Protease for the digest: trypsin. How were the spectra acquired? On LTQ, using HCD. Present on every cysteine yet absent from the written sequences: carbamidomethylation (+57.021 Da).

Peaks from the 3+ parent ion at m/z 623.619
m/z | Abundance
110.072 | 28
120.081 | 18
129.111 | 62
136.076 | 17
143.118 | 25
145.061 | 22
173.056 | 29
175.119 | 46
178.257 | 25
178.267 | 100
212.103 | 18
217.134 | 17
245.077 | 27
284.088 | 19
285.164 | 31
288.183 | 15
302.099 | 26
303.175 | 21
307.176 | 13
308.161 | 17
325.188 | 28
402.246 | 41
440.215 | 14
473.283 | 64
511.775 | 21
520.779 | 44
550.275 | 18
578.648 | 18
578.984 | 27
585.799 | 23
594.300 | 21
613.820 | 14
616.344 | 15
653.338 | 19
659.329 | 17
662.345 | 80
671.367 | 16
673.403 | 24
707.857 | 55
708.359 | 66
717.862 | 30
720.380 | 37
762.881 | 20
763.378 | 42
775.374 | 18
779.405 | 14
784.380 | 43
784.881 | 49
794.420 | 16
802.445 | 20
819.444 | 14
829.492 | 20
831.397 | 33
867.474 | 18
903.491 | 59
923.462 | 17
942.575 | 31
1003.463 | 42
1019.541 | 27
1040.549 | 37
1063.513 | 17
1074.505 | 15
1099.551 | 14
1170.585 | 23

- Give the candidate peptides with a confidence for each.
  DGEDEPWHTESIAGGIR (very strong)

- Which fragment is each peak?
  [(110.072, "imm(H)"), (145.061, "a2"), (173.056, "b2"), (175.119, "y1"), (284.088, "b3-H2O"), (302.099, "b3"), (402.246, "y4"), (473.283, "y5"), (511.775, "y10-H2O^2"), (520.779, "y10^2"), (613.820, "y11^2"), (653.338, "y12-H2O^2"), (662.345, "y12^2"), (673.403, "y7"), (717.862, "y13-H2O^2"), (775.374, "y14-H2O^2"), (784.380, "y14^2"), (784.881, "y14^2 13C"), (802.445, "y8"), (903.491, "y9"), (1040.549, "y10")]